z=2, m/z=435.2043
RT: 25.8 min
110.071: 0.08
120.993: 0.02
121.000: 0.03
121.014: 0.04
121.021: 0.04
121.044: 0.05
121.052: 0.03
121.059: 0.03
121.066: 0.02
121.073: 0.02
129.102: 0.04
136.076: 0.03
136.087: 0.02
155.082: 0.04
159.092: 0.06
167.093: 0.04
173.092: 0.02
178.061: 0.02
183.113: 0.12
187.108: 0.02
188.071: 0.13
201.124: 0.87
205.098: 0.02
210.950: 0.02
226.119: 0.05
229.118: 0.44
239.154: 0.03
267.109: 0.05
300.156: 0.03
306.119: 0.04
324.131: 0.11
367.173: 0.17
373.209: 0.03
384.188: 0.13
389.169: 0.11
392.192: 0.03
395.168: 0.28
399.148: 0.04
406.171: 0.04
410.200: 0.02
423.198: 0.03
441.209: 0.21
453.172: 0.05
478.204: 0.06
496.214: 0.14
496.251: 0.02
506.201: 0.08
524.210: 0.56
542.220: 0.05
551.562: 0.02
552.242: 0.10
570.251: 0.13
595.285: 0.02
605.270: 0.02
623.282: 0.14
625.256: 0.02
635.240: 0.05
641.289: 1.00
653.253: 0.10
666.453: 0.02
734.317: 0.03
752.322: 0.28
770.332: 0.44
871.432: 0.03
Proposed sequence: VEAEGHEV 99%
Modified residues: none | Formula: C36H56N10O15 | Monoisotopic mass: 868.3927 Da | Mass error: +1.6 ppm | Matched intensity: 64% | Cleavages seen: 7 of 7 | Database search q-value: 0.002 | Taxon: Homo sapiens
Identified fragments: 384.188 is y_3 +HEV | 441.209 is y_4 +G | 570.251 is y_5 +E | 641.289 is y_6 +A | 770.332 is y_7 +E | 229.118 is b_2 +VE | 300.156 is b_3 +A | 623.282 is b_6 +EGH | 752.322 is b_7 +E | 423.198 is y_4-H2O | 552.242 is y_5-H2O | 605.270 is b_6-H2O | 734.317 is b_7-H2O | 201.124 is a_2 | 595.285 is a_6 | 267.109 is internal-HE | 306.119 is internal-EGH-H2O | 324.131 is internal-EGH | 395.168 is internal-AEGH | 453.172 is internal-EGHE | 110.071 is immonium H

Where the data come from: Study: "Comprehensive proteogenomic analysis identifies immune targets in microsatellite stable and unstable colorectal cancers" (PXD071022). Sample: Homo sapiens. Experimental condition: material: primary tumor tissue (large intestine); clinical group: colorectal adenocarcinoma; extract: HLA class I peptides (W6/32 immunoprecipitation). There was no protease digestion in this experiment. The experiment used Orbitrap Ascend as its mass spectrometer.